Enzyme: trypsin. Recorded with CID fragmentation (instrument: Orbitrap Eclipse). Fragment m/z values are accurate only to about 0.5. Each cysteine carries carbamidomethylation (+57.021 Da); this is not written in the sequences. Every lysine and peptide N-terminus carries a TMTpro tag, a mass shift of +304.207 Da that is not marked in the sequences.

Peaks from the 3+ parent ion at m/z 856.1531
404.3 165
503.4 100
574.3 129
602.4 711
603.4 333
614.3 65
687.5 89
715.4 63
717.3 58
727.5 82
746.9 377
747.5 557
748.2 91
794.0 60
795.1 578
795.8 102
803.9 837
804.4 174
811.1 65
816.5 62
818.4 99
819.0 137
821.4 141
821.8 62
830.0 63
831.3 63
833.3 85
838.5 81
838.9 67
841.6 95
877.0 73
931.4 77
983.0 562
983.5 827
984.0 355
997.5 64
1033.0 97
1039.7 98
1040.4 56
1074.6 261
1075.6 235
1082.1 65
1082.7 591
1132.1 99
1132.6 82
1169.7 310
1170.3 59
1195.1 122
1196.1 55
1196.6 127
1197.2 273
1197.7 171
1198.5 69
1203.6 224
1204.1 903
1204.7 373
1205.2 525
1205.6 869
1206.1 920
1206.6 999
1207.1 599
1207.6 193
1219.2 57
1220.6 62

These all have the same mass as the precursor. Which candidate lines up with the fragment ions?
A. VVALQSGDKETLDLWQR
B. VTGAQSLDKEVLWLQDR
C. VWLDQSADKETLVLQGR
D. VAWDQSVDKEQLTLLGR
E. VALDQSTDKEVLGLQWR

A. Matched b and y ion counts: 20 for A, 6 for B, 6 for C, 5 for D and 8 for E.

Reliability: near certain
Assigned peaks:
y4: 602.4
y5: 717.3
y9++: 746.9
y10++: 804.4
y11++: 833.3
y15++: 1033.0
y16++: 1082.1
b1: 404.3
b2: 503.4
b3: 574.3
b4: 687.5
b8: 1074.6
b10++: 819.0
b13++: 983.5
b14++: 1039.7
b15++: 1132.6
b16++: 1197.2
y4 isotope: 603.4